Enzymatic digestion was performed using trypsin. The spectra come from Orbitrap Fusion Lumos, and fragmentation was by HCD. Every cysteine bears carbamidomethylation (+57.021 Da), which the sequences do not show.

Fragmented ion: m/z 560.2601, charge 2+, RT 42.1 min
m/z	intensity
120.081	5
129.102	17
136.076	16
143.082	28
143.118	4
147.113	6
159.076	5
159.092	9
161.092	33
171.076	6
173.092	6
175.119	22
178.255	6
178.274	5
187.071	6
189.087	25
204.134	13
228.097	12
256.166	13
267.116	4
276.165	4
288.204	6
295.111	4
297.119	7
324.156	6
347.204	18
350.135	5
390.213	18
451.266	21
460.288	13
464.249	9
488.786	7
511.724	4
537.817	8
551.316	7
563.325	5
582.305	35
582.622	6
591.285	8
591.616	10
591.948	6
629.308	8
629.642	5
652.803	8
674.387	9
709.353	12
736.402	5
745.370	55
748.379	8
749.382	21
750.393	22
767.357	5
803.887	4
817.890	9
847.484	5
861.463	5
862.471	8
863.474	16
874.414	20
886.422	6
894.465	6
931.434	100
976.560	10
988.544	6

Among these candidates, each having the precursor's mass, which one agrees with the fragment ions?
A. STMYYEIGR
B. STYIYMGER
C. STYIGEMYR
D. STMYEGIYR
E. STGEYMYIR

Option E.

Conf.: confident, 99%
Peak annotations: 175.119: y1 | 288.204: y2 | 451.266: y3 | 582.305: y4 | 745.370: y5 | 874.414: y6 | 931.434: y7 | 189.087: b2 | 171.076: b2-H2O | 228.097: b3-H2O | 161.092: a2 | 159.076: internal-TG | 187.071: internal-GE | 267.116: internal-YM-CO | 295.111: internal-YM | 350.135: internal-GEY | 136.076: Y immonium